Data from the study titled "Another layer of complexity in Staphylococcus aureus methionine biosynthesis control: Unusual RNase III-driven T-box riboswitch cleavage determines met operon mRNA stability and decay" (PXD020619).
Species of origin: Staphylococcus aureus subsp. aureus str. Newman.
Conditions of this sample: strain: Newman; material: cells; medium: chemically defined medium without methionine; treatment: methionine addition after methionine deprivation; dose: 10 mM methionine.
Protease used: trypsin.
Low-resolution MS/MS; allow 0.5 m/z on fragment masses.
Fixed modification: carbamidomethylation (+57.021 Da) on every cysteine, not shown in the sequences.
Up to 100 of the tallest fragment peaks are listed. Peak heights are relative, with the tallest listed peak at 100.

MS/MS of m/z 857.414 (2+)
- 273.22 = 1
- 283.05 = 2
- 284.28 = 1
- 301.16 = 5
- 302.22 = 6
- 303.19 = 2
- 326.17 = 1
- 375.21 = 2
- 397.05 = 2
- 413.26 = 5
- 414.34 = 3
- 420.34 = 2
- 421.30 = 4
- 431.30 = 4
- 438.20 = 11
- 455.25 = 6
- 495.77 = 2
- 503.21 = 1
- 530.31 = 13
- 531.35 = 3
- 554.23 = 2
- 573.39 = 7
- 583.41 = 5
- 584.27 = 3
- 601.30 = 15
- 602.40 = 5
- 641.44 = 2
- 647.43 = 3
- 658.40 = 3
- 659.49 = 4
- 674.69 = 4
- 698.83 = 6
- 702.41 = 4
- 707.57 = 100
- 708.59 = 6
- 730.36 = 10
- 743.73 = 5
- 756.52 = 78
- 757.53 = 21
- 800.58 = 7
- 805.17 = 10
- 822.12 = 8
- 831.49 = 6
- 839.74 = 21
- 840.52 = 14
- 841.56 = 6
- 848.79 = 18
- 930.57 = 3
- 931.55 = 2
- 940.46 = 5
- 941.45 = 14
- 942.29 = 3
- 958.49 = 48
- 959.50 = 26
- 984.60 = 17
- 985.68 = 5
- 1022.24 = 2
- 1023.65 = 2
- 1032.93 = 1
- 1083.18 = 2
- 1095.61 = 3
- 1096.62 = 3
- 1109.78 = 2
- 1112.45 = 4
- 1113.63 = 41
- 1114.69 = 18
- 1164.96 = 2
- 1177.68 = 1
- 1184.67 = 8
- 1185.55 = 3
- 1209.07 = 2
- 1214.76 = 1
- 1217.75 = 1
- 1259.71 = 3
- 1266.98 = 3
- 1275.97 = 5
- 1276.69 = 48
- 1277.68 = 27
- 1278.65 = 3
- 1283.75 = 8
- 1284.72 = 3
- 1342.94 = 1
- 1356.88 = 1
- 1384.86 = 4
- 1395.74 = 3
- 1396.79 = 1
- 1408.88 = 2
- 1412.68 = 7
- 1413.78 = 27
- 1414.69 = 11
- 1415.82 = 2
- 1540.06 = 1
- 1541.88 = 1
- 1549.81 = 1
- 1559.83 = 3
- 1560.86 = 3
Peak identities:
  273.22 a3+
  301.16 b3+
  302.22 y2+
  413.26 y3-H2O+
  420.34 b4-H2O+
  421.30 b4-NH3+
  431.30 y3+
  438.20 b4+
  530.31 y4+
  531.35 y4+ M+1
  573.39 a5+
  583.41 b5-H2O+
  601.30 b5+
  602.40 b5+ M+1
  641.44 y5-H2O+
  659.49 y5+
  702.41 a6+
  707.57 y11++
  730.36 b6+
  756.52 y6+
  757.53 y6+ M+1
  800.58 y13++
  848.79 precursor-H2O++
  940.46 b8-H2O+
  941.45 b8-NH3+
  942.29 b8-NH3+ M+1
  958.49 b8+
  959.50 b8+ M+1
  984.60 y8+
  985.68 y8+ M+1
  1095.61 y9-H2O+
  1113.63 y9+
  1114.69 y9+ M+1
  1184.67 b10+
  1185.55 b10+ M+1
  1259.71 y10-NH3+
  1276.69 y10+
  1277.68 y10+ M+1
  1283.75 b11+
  1284.72 b11+ M+1
  1412.68 b12+
  1413.78 y11+
  1414.69 y11+ M+1
  1559.83 b13+
  1560.86 b13+ M+1
Putative IDs:
  NSVHYEEVPEVEFK[+8.0142] - high, 99%
Theoretical neutral mass: 1712.8137 Da
Backbone bonds with an ion: 11 of 13
From protein: Uncharacterized protein (NWMN_0115, A0A0H3K6D1)
Position in protein: 117-130
Species: Staphylococcus aureus
Precursor neutral mass: 1712.813 Da
Order not fixed by the main ion series: S2-V3, E7-V8